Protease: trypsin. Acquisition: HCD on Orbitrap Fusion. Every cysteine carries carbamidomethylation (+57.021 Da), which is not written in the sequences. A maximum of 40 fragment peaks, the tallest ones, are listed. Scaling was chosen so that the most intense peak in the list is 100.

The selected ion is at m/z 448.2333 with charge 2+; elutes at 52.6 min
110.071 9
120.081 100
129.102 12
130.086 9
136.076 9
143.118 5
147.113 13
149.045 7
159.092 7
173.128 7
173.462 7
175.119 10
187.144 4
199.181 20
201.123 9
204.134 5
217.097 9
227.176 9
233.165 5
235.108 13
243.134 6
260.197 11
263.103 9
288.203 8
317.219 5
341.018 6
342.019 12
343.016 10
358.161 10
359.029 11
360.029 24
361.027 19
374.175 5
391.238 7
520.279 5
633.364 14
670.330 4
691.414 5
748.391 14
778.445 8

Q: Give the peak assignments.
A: immonium F = 120.081, y6 = 748.391, y5 = 633.364, a2 = 235.108, y1 = 147.113, y1-H2O = 129.102, y2 = 260.197, DLE internal = 358.161, b2 = 263.103, y1-NH3 = 130.086, y3 = 391.238, LE internal = 243.134, LEM internal = 374.175, y4 = 520.279

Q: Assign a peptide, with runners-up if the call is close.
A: FDLEMLK - 99%